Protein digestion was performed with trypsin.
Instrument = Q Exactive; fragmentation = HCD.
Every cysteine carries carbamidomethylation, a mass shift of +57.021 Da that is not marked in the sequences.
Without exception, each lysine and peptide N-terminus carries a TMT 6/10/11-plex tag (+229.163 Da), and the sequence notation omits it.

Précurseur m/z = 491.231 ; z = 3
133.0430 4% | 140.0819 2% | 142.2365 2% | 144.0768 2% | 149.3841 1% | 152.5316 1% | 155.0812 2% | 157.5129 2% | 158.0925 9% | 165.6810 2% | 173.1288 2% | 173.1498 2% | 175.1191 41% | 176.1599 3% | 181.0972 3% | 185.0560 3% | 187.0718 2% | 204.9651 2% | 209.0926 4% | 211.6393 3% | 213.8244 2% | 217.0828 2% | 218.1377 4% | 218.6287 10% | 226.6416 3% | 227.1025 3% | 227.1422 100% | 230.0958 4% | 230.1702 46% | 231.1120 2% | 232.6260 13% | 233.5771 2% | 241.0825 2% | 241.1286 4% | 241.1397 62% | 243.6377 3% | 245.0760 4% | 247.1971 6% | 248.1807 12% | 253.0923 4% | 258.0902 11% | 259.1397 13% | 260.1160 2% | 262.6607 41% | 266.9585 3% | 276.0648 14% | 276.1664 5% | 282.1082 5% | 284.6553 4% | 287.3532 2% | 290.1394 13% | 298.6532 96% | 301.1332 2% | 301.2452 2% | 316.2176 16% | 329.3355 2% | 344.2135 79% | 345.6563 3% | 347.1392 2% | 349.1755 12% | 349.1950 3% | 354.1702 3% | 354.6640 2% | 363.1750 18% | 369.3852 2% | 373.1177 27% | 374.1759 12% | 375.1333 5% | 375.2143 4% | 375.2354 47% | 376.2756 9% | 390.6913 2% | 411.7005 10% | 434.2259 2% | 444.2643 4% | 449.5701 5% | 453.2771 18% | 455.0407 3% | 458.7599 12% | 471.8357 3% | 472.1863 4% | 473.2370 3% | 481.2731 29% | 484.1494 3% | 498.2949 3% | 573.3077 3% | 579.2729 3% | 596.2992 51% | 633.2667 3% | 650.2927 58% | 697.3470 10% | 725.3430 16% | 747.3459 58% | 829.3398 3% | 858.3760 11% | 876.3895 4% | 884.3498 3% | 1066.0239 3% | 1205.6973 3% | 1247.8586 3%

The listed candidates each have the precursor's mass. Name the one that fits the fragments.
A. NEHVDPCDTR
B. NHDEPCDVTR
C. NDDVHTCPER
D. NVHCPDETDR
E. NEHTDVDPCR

Result: B, NHDEPCDVTR.

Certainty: confident
Fragment annotation:
| m/z | ion |
|---|---|
| 175.1191 | y1 |
| 276.1664 | y2 |
| 375.2354 | y3 |
| 650.2927 | y5 |
| 747.3459 | y6 |
| 374.1759 | y6++ |
| 876.3895 | y7 |
| 344.2135 | b1 |
| 481.2731 | b2 |
| 241.1397 | b2++ |
| 596.2992 | b3 |
| 298.6532 | b3++ |
| 725.3430 | b4 |
| 363.1750 | b4++ |
| 411.7005 | b5++ |
| 158.0925 | y1-NH3 |
| 259.1397 | y2-NH3 |
| 473.2370 | y4-NH3 |
| 633.2667 | y5-NH3 |
| 858.3760 | y7-H2O |
| 232.6260 | b2-NH3++ |
| 579.2729 | b3-NH3 |
| 290.1394 | b3-NH3++ |
| 354.1702 | b4-H2O++ |
| 354.6640 | b4-NH3++ |
| 316.2176 | a1 |
| 453.2771 | a2 |
| 697.3470 | a4 |
| 209.0926 | internal EP-H2O |
| 217.0828 | internal DE-CO |
| 227.1025 | internal EP |
| 230.0958 | internal PC-CO |
| 245.0760 | internal DE |
| 253.0923 | internal HD |
| 258.0902 | internal PC |
| 276.0648 | internal CD |
| 373.1177 | internal PCD |
| 375.1333 | internal CDV |
| 472.1863 | internal PCDV |
| 133.0430 | C(cam) immonium |
| 230.1702 | cleaved tag |